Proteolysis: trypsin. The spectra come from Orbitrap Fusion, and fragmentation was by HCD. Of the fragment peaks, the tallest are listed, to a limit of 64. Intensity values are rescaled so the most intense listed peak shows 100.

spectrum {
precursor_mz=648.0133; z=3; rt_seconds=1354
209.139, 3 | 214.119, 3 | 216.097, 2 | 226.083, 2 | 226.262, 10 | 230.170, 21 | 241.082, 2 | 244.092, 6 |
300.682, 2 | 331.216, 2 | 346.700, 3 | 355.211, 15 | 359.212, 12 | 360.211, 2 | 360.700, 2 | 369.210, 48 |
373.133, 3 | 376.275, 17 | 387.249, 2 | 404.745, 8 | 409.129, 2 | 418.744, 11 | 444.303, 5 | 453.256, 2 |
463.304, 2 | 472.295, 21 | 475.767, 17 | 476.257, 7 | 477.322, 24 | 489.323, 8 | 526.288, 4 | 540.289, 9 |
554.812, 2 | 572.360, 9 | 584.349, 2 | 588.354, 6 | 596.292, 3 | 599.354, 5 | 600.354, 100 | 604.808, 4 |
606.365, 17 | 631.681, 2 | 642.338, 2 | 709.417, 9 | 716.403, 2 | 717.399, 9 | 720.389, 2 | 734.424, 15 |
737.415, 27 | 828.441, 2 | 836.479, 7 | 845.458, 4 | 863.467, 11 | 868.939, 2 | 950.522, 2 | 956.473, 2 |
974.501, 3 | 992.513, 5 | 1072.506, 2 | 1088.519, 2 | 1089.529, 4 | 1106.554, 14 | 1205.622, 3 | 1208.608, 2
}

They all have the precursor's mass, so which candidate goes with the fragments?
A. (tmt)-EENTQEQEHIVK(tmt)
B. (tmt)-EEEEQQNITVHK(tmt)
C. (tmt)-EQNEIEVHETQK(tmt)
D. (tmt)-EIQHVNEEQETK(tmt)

(D)

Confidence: almost certain, 99%
Matched peaks: 376.275 is y1+ | 477.322 is y2+ | 606.365 is y3+ | 734.424 is y4+ | 863.467 is y5+ | 992.513 is y6+ | 1106.554 is y7+ | 1205.622 is y8+ | 359.212 is b1+ | 472.295 is b2+ | 600.354 is b3+ | 737.415 is b4+ | 369.210 is b4++ | 836.479 is b5+ | 418.744 is b5++ | 950.522 is b6+ | 475.767 is b6++ | 540.289 is b7++ | 1208.608 is b8+ | 604.808 is b8++ | 588.354 is y3-H2O+ | 717.399 is y4-NH3+ | 845.458 is y5-H2O+ | 974.501 is y6-H2O+ | 1089.529 is y7-NH3+ | 720.389 is b4-NH3+ | 360.700 is b4-NH3++ | 596.292 is b8-NH3++ | 331.216 is a1+ | 444.303 is a2+ | 572.360 is a3+ | 709.417 is a4+ | 642.338 is prec-NH3+++ | 214.119 is int. VN | 216.097 is int. NE-CO | 226.083 is int. NE-H2O | 244.092 is int. NE | 373.133 is int. NEE | 230.170 is intact tag